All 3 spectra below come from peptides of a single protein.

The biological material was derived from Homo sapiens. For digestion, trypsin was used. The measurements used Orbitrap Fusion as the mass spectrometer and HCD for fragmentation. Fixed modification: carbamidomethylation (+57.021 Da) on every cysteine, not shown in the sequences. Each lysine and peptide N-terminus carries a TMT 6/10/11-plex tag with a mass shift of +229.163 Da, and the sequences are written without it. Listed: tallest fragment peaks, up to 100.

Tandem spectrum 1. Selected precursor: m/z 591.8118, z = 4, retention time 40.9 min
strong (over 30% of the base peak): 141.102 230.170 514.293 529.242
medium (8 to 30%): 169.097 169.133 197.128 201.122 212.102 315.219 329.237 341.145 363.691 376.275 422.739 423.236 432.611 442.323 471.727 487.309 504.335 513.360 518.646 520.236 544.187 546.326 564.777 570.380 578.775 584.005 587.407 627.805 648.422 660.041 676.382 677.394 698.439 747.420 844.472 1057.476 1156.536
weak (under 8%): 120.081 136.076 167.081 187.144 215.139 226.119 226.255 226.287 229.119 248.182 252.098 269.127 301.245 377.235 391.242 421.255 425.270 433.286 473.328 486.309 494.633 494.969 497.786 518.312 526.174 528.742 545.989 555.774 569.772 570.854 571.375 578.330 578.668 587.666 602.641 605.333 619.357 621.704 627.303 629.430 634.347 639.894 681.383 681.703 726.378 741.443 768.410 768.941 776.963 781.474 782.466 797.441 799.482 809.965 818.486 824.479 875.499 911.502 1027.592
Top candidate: FHPDTDDVPVPAPAGDQK
Match confidence: 0.99
Marked peaks: 529.242 -> b7++; 514.293 -> b2+; 230.170 -> whole tag; 578.775 -> b8++; 676.382 -> y4+; 422.739 -> y6++; 504.335 -> y2+; 747.420 -> y5+; 1057.476 -> b7+; 844.472 -> y6+; 376.275 -> y1+; 471.727 -> b6++; 544.187 -> int(PDTDD); 487.309 -> y2-NH3+; 520.236 -> b7-H2O++; 1156.536 -> b8+; 341.145 -> int(PAGD); 363.691 -> b4++; 627.805 -> b9++ iso1; 226.119 -> int(PAG); 627.303 -> b9++; 619.357 -> y3+; 377.235 -> b1+; 726.378 -> b4+; 569.772 -> b8-H2O++; 120.081 -> immonium F

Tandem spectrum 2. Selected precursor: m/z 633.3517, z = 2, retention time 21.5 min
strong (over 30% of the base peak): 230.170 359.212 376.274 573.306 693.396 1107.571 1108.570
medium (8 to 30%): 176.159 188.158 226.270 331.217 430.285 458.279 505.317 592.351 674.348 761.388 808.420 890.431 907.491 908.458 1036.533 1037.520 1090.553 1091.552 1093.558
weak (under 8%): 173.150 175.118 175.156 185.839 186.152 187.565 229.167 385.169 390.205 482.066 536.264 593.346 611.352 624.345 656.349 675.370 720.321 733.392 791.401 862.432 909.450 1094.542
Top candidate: EVDTSEK
Match confidence: 0.99
Marked peaks: 230.170 -> whole tag; 573.306 -> b3+; 359.212 -> b1+; 693.396 -> y4+; 376.274 -> y1+; 331.217 -> a1+; 907.491 -> y6+; 808.420 -> y5+; 592.351 -> y3+; 890.431 -> b6+; 458.279 -> b2+; 674.348 -> b4+; 505.317 -> y2+; 761.388 -> b5+; 430.285 -> a2+; 624.345 -> p-H2O++; 862.432 -> a6+; 733.392 -> a5+; 656.349 -> b4-H2O+; 791.401 -> y5-NH3+

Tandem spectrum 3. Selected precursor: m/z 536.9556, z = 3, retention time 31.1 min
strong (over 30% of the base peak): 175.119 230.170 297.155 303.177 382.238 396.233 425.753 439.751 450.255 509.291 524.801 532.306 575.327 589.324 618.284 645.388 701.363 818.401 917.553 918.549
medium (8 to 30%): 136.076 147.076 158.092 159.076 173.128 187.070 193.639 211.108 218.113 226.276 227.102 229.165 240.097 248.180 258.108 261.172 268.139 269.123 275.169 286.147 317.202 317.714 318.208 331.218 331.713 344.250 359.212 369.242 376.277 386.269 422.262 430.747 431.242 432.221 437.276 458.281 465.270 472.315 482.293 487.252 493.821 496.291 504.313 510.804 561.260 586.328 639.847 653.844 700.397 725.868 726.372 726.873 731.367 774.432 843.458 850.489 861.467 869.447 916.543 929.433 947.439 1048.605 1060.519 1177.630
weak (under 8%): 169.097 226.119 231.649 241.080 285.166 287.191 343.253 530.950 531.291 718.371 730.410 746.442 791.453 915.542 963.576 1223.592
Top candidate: RYLESLGEEQR
Match confidence: 0.99
Marked peaks: 618.284 -> y5+; 303.177 -> y2+; 175.119 -> y1+; 230.170 -> whole tag; 589.324 -> b8++; 524.801 -> b7++; 532.306 -> b2-NH3+; 396.233 -> b4++; 818.401 -> y7+; 645.388 -> b3-NH3+; 439.751 -> b5++; 653.844 -> b9++; 432.221 -> y3+; 861.467 -> b5-NH3+; 731.367 -> y6+; 136.076 -> immonium Y; 158.092 -> y1-NH3+; 774.432 -> b4-NH3+; 286.147 -> y2-NH3+; 193.639 -> b1++; 947.439 -> y8+; 496.291 -> b6++; 187.070 -> int(GE); 240.097 -> int(EQ-H2O); 159.076 -> int(GE-CO); 431.242 -> b5-NH3++; 430.747 -> b5-H2O++; 561.260 -> y4+; 1060.519 -> y9+; 386.269 -> b1+; 1048.605 -> b7+; 275.169 -> b2++; 331.713 -> b3++; 258.108 -> int(EQ); 929.433 -> y8-H2O+; 1177.630 -> b8+; 791.453 -> b4+; 285.166 -> y2-H2O+; 530.950 -> p-H2O+++; 1223.592 -> y10+

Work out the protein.
Nucleobindin-1 (NUCB1, Q02818).

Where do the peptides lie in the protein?
RYLESLGEEQR (189-199), FHPDTDDVPVPAPAGDQK (422-439), EVDTSEK (440-446).

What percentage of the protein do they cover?
8%, that is 36 of 461 residues.